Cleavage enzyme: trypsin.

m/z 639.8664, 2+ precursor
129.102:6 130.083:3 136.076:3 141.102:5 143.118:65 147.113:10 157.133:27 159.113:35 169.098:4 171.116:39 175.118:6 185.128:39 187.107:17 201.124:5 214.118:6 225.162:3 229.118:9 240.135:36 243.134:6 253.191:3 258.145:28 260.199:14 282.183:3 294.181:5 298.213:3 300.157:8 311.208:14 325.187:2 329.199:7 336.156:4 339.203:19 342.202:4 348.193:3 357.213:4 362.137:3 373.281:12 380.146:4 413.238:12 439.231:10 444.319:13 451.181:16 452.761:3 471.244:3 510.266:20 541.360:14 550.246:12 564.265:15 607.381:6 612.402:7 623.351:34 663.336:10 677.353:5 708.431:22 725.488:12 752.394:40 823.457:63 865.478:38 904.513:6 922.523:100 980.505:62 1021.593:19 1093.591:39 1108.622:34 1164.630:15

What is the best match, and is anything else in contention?
GLSVVDTYALLK - 0.99

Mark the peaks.
y1+ = 147.113, y2+ = 260.199, y3+ = 373.281, y4+ = 444.319, y5+ = 607.381, y6+ = 708.431, y7+ = 823.457, y8+ = 922.523, y9+ = 1021.593, y10+ = 1108.622, b3+ = 258.145, b4+ = 357.213, y1-H2O+ = 129.102, y8-H2O+ = 904.513, y8-H2O++ = 452.761, b3-H2O+ = 240.135, b4-H2O+ = 339.203, a2+ = 143.118, int SV-CO = 159.113, int SV-H2O = 169.098, int SV = 187.107, int LS = 201.124, int TYA = 336.156, int YAL = 348.193, int DTY-H2O = 362.137, int DTY = 380.146, int DTYA = 451.181, Imm-Y = 136.076
Probable co-eluting peptide: LALDIEIATYR, charge 2, m/z 639.36; its peaks: y1+ = 175.118, b2+ = 185.128, b3+ = 298.213, b4+ = 413.238, y3+ = 439.231, y4+ = 510.266, y5+ = 623.351, y6+ = 752.394, y7+ = 865.478, y8+ = 980.505, y9+ = 1093.591, y10+ = 1164.630